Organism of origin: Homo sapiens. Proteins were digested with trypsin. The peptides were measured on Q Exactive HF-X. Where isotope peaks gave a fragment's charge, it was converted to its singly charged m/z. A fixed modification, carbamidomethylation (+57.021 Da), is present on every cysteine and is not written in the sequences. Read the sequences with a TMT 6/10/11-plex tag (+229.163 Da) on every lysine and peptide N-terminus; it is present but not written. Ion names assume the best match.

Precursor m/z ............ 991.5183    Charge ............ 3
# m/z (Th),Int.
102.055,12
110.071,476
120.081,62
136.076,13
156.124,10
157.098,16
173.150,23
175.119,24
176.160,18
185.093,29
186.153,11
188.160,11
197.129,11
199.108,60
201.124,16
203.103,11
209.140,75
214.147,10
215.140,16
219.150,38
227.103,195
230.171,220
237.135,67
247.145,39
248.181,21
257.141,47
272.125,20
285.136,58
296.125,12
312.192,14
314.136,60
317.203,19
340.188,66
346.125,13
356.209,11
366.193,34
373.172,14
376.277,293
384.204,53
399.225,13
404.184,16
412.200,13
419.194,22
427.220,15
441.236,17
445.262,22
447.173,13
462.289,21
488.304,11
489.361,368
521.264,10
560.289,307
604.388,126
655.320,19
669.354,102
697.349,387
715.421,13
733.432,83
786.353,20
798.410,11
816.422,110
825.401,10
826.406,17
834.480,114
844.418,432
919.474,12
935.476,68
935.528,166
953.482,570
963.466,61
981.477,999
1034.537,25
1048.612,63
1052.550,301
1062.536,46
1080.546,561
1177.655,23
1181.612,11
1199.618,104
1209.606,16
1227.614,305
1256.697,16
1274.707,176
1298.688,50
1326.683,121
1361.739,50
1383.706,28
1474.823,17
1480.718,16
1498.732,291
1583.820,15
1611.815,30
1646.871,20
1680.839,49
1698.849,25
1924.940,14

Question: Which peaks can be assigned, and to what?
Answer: y1+ +K at 376.28, y2+ +I at 489.36, y3+ +D at 604.39, y4+ +E at 733.43, y5+ +T at 834.48, y6+ +T at 935.53, y7+ +I at 1048.61, y8+ +E at 1177.66, y9+ +P at 1274.71, y10+ +S at 1361.74, y11+ +L at 1474.82, y13+ +GD at 1646.87, b1+ +S at 317.20, b2+ +Q at 445.26, b3+ +D at 560.29, b4+ +H at 697.35, b5+ +F at 844.42, b6+ +H at 981.48, b7+ +V at 1080.55, b8+ +F at 1227.61, b9+ +V at 1326.68, b10+ +G at 1383.71, b11+ +D at 1498.73, b12+ +L at 1611.82, b13+ +S at 1698.85, b15+ +PE at 1924.94, y4-H2O+ at 715.42, y9-H2O+ at 1256.70, b5-H2O+ at 826.41, b6-H2O+ at 963.47, b7-H2O+ at 1062.54, b8-H2O+ at 1209.61, b11-H2O+ at 1480.72, b13-H2O+ at 1680.84, a4+ at 669.35, a5+ at 816.42, a6+ at 953.48, a7+ at 1052.55, a8+ at 1199.62, a9+ at 1298.69, a12+ at 1583.82, VG internal at 157.10, SP internal at 185.09, IT-H2O internal at 197.13, PE-CO internal at 199.11, LS internal at 201.12, TT internal at 203.10, HV-CO internal at 209.14, IT internal at 215.14, VF-CO internal at 219.15, PE internal at 227.10, HV internal at 237.14, VF internal at 247.15, HF-CO internal at 257.14, VGD internal at 272.13, HF internal at 285.14, SPE-H2O internal at 296.13, SPE internal at 314.14, PEI internal at 340.19, TED internal at 346.13, GDLS internal at 373.17, FHV internal at 384.20, FVGD internal at 419.19, LSPE internal at 427.22, PEIT internal at 441.24, TTED internal at 447.17, HFHV internal at 521.26, immonium E at 102.06, immonium H at 110.07, immonium F at 120.08, intact tag at 230.17

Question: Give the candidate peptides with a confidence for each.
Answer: SQDHFHVFVGDLSPEITTEDIK [0.99]